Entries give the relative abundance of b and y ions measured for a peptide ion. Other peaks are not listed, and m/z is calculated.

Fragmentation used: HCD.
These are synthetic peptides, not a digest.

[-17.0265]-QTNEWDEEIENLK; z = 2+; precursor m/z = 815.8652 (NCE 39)
147.11 99 y1
213.09 43 b2
260.20 77 y2
327.13 93 b3
374.24 100 y3
456.17 70 b4
503.28 92 y4
616.37 46 y5
642.25 49 b5
745.41 22 y6
874.45 25 y7
989.48 54 y8
1175.56 23 y9

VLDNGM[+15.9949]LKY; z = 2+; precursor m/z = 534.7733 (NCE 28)
182.08 10 y1
213.16 31 b2
310.18 8 y2
328.19 5 b3
423.26 3 y3
442.23 1 b4
485.24 11 y8++
627.32 8 y5
646.29 2 b6
741.36 15 y6
759.37 2 b7
856.39 100 y7
887.47 2 b8
969.47 26 y8

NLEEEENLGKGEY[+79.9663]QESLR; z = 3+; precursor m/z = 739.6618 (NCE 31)
175.12 18 y1
228.13 77 b2
288.20 6 y2
357.18 31 b3
375.24 20 y3
486.22 7 b4
504.28 10 y4
531.22 7 y8++
595.27 10 y9++
615.26 7 b5
623.78 34 y10++
632.34 12 y5
680.32 27 y11++
737.34 29 y12++
744.30 7 b6
801.86 20 y13++
866.38 27 y14++
875.37 23 y6
930.90 56 y15++
995.43 96 y16++
1004.41 8 y7
1051.97 7 y17++
1061.43 100 y8
1189.52 10 y9
1246.55 42 y10
1359.63 8 y11
1473.67 2 y12

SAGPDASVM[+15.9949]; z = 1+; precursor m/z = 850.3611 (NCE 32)
166.05 100 y1
216.10 7 b3
265.12 39 y2
313.15 24 b4
352.15 20 y3
423.19 17 y4
428.18 73 b5
499.21 45 b6
586.25 29 b7
635.27 36 y6
685.32 13 b8
692.29 52 y7

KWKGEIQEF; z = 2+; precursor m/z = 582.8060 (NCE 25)
166.09 71 y1
295.13 20 y2
315.18 11 b2
371.72 3 b6++
423.19 12 y3
435.75 18 b7++
443.28 13 b3
500.27 100 b8++
536.27 6 y4
629.34 11 b5
722.34 5 y6
742.42 30 b6
850.43 16 y7
870.48 65 b7
999.53 40 b8
1036.51 34 y8

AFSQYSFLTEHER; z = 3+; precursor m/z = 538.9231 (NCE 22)
219.11 13 b2
306.14 2 b3
509.75 8 y8++
591.28 16 y9++
655.31 7 y10++
671.31 3 y5
698.83 100 y11++
772.36 5 y12++
784.39 1 y6
1018.50 2 y8
1181.56 2 y9

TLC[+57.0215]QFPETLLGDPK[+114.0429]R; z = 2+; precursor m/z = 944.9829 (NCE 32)
175.12 5 y1
215.14 6 b2
375.17 9 b3
503.23 6 b4
514.31 57 y3
620.34 4 y10++
629.34 2 y4
650.30 6 b5
686.36 12 y5
693.87 1 y11++
799.44 12 y6
912.53 6 y7
1013.57 9 y8
1142.62 6 y9
1239.67 100 y10
1386.74 17 y11
1514.80 3 y12
1674.83 2 y13

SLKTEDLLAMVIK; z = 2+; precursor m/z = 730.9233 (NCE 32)
147.11 38 y1
201.12 16 b2
260.20 44 y2
329.22 12 b3
359.27 17 y3
430.27 24 b4
450.76 4 b8++
486.27 13 b9++
490.31 18 y4
516.29 2 y9++
551.79 4 b10++
559.31 10 b5
561.34 22 y5
630.87 100 y11++
687.41 7 y12++
900.50 9 b8
902.54 26 y8
971.54 20 b9
1031.58 43 y9
1102.58 19 b10
1132.63 99 y10
1201.65 11 b11
1260.72 19 y11
1314.73 3 b12